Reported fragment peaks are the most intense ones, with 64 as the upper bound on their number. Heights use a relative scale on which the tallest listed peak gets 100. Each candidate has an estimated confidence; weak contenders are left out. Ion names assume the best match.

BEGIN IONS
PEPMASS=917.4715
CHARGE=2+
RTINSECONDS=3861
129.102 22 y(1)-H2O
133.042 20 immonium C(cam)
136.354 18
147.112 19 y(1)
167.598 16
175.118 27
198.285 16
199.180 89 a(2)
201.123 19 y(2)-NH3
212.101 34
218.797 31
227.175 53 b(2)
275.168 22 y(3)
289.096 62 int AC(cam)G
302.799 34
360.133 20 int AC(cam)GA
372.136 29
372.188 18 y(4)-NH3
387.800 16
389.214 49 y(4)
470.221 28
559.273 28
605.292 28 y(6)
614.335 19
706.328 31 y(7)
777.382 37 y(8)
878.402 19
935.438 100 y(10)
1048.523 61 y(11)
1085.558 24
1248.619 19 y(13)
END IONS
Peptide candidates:
#1 LIAC(cam)GATVIGTATSENGAK, 0.99
Modified residues: carbamidomethylation on C4
Theoretical neutral mass: 1832.9302 Da
Precursor error: -1.0 ppm
Matched intensity: 66%
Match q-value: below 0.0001
Source protein: 3-oxoacyl-[acyl-carrier-protein] reductase (fabG, B4ETC9)
Protein positions: 25-43
Organism: Proteus mirabilis
Neutral mass: 1832.928 Da
Order not shown by the fragments: A3-A6, T7-V8, G10-T11, S14-E15, G17-A18

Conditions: The study's record names Candida albicans and Proteus mirabilis HI4320. The study asks why coinfection of enterocytes with Candida albicans and Proteus mirabilis causes more host cell damage than either microbe alone. For proteomics, P. mirabilis was grown in plain cell culture medium (KBM) or in Candida-conditioned KBM (CCM) for 5 h. Bacterial pellets (proteome) and supernatants (secretome) were analysed to compare hemolysin HpmA abundance. Conditions of this sample: strain: HI4320; medium: KBM cell culture medium; treatment: none (unconditioned medium); time: 5 h. Proteins were proteolysed with trypsin. Note that the instrument was Q Exactive HF.